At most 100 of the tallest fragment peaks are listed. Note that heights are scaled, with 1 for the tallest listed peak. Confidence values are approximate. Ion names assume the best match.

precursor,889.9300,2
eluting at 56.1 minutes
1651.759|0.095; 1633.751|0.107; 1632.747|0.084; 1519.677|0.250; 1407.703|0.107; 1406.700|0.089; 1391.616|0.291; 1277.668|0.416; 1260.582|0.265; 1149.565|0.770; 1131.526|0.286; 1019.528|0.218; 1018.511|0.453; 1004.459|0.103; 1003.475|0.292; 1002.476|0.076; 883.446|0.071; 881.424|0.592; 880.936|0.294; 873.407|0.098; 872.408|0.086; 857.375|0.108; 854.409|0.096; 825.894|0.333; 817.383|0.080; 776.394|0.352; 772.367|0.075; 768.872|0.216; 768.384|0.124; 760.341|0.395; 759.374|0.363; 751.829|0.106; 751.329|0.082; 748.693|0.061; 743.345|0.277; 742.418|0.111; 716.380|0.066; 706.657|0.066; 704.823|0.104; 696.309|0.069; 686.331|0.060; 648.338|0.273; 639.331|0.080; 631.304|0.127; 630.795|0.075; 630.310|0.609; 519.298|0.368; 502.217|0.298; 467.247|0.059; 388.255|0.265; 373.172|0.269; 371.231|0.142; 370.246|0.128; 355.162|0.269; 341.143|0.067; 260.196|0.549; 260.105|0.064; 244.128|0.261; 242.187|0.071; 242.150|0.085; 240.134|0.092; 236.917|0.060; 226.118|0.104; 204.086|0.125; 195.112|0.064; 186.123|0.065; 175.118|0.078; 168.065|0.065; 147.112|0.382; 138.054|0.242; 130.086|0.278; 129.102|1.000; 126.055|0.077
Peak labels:
147.11: y1 +K
260.20: y2 +L
388.26: y3 +Q
519.30: y4 +M
648.34: y5 +E
776.39: y6 +Q
1018.51: y8 +EL
1149.57: y9 +M
1277.67: y10 +K
639.33: y10++
1406.70: y11 +E
768.38: y12++ +E
825.89: y13++ +D
244.13: b2 +KD
373.17: b3 +E
502.22: b4 +E
630.31: b5 +K
1003.48: b8 +MEL
1131.53: b9 +Q
1260.58: b10 +E
630.80: b10++
1391.62: b11 +M
696.31: b11++
1519.68: b12 +Q
760.34: b12++
1632.75: b13 +L
129.10: y1-H2O
130.09: y1-NH3
242.19: y2-H2O
370.25: y3-H2O
371.23: y3-NH3
631.30: y5-NH3
759.37: y6-NH3
1633.75: y13-NH3
817.38: y13-NH3++
226.12: b2-H2O
355.16: b3-H2O
743.35: b6-H2O
751.33: b12-H2O++
751.83: b12-NH3++
880.94: parent-H2O++
881.42: parent-NH3++
242.15: internal-LQ
260.11: internal-MQ
1407.70: y11 iso1
Peptide call: KDEEKMELQEMQLK
Conf.: 0.45
Other candidates: KDEEKMEIQEMQLK (0.45)
Neutral mass: 1777.845 Da

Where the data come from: The sample originates from Homo sapiens. Experimental condition: material: saphenous vein tissue; clinical group: normal saphenous vein; extract: 4 M guanidine hydrochloride extract. Fragmentation type: HCD.